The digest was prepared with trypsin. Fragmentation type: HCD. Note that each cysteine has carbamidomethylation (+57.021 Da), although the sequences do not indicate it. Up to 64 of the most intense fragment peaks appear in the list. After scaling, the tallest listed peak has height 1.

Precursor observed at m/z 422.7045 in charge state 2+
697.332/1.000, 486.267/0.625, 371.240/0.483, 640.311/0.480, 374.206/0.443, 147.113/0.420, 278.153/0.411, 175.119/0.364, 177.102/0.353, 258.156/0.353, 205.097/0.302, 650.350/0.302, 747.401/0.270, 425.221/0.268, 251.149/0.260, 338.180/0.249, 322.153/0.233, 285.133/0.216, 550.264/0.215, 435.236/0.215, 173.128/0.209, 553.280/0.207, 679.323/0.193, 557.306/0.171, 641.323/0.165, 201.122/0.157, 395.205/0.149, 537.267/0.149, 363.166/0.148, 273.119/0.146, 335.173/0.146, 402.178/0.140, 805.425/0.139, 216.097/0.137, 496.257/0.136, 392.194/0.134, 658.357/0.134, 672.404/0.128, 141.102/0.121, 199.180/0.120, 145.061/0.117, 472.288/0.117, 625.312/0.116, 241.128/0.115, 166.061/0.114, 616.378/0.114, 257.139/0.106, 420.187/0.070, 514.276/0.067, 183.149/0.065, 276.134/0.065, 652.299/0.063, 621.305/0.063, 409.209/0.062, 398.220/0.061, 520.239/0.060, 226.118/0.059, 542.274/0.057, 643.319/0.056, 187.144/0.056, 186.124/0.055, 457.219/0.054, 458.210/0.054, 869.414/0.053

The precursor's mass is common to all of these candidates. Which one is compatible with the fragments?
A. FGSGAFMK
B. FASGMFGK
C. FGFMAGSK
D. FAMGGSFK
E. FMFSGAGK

A. The matched b and y ions number 9 for A, 3 for B, 4 for C, 2 for D and 2 for E.

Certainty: firm, 99%
Fragment assignments:
* 697.332 = y7
* 640.311 = y6
* 147.113 = y1
* 278.153 = y2
* 177.102 = a2
* 205.097 = b2
* 425.221 = y3
* 553.280 = y5
* 679.323 = y7-18
* 363.166 = internal SGAF
* 273.119 = internal GSGA
* 402.178 = b5-18
* 216.097 = internal SGA
* 496.257 = y4
* 392.194 = a5
* 420.187 = b5
* 276.134 = internal GAF
Likely co-fragmented peptide: GSIHFTADLM[+15.9949]R (3+, m/z 421.88): b2 145.061, y1 175.119, y2 322.153, b4 395.205, y3 435.236, b5 542.274, y4 550.264, y5 621.305, b6 643.319, y7 869.414